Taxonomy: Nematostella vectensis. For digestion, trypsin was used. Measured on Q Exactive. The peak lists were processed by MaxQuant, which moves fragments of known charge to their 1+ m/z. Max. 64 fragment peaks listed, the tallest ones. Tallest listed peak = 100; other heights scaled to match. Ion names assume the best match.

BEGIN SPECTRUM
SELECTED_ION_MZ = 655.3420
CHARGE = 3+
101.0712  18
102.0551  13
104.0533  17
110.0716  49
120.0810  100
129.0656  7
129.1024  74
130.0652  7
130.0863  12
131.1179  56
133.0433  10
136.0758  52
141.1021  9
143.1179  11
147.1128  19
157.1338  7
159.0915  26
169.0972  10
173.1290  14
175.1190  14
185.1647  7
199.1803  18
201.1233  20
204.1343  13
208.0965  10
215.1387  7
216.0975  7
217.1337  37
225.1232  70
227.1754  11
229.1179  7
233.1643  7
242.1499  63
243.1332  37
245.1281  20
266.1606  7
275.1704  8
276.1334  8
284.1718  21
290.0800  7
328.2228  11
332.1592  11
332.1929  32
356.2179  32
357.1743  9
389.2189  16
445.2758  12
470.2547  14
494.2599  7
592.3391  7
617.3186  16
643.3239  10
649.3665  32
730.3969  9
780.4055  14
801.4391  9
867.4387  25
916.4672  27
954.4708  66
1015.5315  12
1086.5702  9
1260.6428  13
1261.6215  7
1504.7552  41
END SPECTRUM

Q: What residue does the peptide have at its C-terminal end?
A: Lysine, written K.

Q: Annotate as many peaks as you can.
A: 147.1128 is y_1 | 284.1718 is y_2 | 470.2547 is y_3 | 617.3186 is y_4 | 730.3969 is y_5 | 801.4391 is y_6 | 916.4672 is y_7 | 1015.5315 is y_8 | 1086.5702 is y_9 | 1260.6428 is y_11 | 1504.7552 is y_13 | 242.1499 is b_2 | 389.2189 is b_3 | 129.1024 is y_1-H2O | 130.0863 is y_1-NH3 | 266.1606 is y_2-H2O | 225.1232 is b_2-NH3 | 332.1592 is internal PFS | 357.1743 is internal AVDA | 101.0712 is Q immonium | 110.0716 is H immonium | 120.0810 is F immonium | 159.0915 is W immonium

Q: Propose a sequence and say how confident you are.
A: LQFAPFSSAVDAIFWHK - confident

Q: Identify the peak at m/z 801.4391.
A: It is y_6 at m/z 801.4391: the last 6 residues (AIFWHK), charge 1+.

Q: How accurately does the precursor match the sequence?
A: Expected m/z 655.3403; deviation +2.5 ppm.

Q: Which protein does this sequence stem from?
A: Ubiquitin-like modifier-activating enzyme ATG7 (NEMVEDRAFT_v1g30771, A7RFZ1), residues 14 to 30.

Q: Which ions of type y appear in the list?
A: y1, y2, y3, y4, y5, y6, y7, y8, y9, y11 and y13.